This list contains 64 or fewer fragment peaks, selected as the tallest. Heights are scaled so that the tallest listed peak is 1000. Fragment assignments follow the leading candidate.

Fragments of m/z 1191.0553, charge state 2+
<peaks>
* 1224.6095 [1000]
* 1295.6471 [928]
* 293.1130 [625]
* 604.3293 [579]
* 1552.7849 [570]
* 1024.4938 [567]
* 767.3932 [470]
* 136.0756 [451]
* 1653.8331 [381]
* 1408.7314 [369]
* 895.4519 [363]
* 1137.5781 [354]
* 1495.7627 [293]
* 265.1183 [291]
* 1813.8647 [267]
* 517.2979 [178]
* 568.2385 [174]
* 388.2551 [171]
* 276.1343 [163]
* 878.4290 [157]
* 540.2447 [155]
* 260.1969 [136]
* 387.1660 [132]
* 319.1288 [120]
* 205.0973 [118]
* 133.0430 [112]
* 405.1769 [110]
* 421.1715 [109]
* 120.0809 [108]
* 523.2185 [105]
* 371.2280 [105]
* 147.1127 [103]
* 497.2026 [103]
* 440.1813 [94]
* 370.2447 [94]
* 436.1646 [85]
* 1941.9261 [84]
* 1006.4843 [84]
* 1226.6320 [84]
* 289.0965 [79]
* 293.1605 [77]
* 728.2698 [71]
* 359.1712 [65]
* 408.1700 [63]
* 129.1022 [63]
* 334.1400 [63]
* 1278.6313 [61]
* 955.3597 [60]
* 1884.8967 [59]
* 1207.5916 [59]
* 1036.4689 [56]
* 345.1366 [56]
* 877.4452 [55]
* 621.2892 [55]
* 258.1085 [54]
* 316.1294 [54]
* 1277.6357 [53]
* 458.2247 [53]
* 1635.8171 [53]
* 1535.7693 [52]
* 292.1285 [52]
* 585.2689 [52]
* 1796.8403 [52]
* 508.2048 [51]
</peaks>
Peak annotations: 147.11 = y1 +K | 260.20 = y2 +L | 388.26 = y3 +Q | 517.30 = y4 +E | 604.33 = y5 +S | 767.39 = y6 +Y | 895.45 = y7 +Q | 1024.49 = y8 +E | 1137.58 = y9 +L | 1224.61 = y10 +S | 1295.65 = y11 +A | 1408.73 = y12 +L | 1495.76 = y13 +S | 1552.78 = y14 +G | 1653.83 = y15 +T | 1813.86 = y16 +C[Carbamidomethyl] | 1884.90 = y17 +A | 1941.93 = y18 +G | 293.11 = b2 +YE | 440.18 = b3 +F | 497.20 = b4 +G | 568.24 = b5 +A | 728.27 = b6 +C[Carbamidomethyl] | 129.10 = y1-H2O | 370.24 = y3-H2O | 371.23 = y3-NH3 | 877.45 = y7-H2O | 878.43 = y7-NH3 | 1006.48 = y8-H2O | 1207.59 = y10-NH3 | 1277.64 = y11-H2O | 1278.63 = y11-NH3 | 1535.77 = y14-NH3 | 1635.82 = y15-H2O | 1796.84 = y16-NH3 | 955.36 = b9-H2O | 265.12 = a2 | 540.24 = a5 | 205.10 = internal-FG | 258.11 = internal-EQ | 276.13 = internal-FGA | 289.10 = internal-GAC[Carbamidomethyl] | 292.13 = internal-QY | 316.13 = internal-EFG-H2O | 334.14 = internal-EFG | 405.18 = internal-EFGA | 421.17 = internal-EQY | 436.16 = internal-FGAC[Carbamidomethyl] | 458.22 = internal-SLEQ | 508.20 = internal-EQYS | 120.08 = imm(F) | 133.04 = imm(C(cam)) | 136.08 = imm(Y)
Peptide: YEFGAC[Carbamidomethyl]TGSLASLEQYSEQLK, secure, 99%
Modified residues: carbamidomethylation on C6 | Calculated mass: 2380.0893 Da | Mass error: +2.8 ppm | Intensity explained: 93% | Bonds covered: 19 of 20 | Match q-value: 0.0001 | Organism: Homo sapiens | Observed mass: 2380.096 Da | Residues whose order the peaks leave open: Y1-E2

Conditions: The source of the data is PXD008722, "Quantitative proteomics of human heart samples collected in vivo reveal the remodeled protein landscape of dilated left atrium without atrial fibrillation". Sample from Homo sapiens. Sample details: material: right atrium biopsy; clinical group: mitral valve regurgitation; fraction: 8. Digestion of the proteins employed trypsin. For these measurements the instrument was Q Exactive and fragmentation was done by HCD.